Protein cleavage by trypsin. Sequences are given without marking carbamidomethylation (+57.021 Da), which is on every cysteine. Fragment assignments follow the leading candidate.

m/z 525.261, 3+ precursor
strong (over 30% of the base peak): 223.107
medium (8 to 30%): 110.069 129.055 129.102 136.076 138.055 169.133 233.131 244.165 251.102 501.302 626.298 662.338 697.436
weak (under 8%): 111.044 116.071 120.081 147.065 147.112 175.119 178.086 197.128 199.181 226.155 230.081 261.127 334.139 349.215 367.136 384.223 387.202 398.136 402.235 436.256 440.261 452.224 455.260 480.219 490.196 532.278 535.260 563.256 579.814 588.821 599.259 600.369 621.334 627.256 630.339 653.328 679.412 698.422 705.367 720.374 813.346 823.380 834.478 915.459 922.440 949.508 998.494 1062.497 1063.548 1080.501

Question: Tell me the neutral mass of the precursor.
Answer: Mass (neutral) 1572.761 Da, computed as (m/z − 1.00728) × 3.

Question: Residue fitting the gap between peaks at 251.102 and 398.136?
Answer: Observed 147.034, residue mass 147.035, matched to methionine (M) with oxidation.

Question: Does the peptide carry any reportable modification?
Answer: Yes, it is modified: oxidation on M3.

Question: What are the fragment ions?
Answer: 110.07 = imm H, 129.10 = y1-H2O, 136.08 = imm Y, 147.11 = y1, 169.13 = internal PV-CO, 197.13 = internal PV, 223.11 = a2, 226.16 = y2-H2O, 233.13 = internal M[Oxidation]I-CO, 244.17 = y2, 251.10 = b2, 261.13 = internal M[Oxidation]I, 334.14 = b3-CH4SO, 349.22 = y7^2+, 367.14 = internal NDH, 384.22 = y4-H2O, 398.14 = b3, 402.24 = y4, 480.22 = internal INDH, 490.20 = internal M[Oxidation]IND, 501.30 = y5, 532.28 = y10^2+, 579.81 = y11-H2O^2+, 588.82 = y11^2+, 600.37 = y6, 630.34 = y12-CH4SO^2+, 653.33 = y12-H2O^2+, 662.34 = y12^2+, 679.41 = y7-H2O, 813.35 = b7-CH4SO, 834.48 = y8, 949.51 = y9, 1063.55 = y10

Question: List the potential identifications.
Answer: SYM[Oxidation]INDHPVVGTPK
Conf.: 0.99

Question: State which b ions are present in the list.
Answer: b2 and b3.

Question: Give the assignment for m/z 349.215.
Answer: m/z 349.215: y7^2+, the last 7 residues (PVVGTPK), charge 2+.

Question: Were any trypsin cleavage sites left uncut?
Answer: It has none.

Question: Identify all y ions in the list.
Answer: y1, y2, y4, y5, y6, y7, y8, y9, y10, y11 and y12.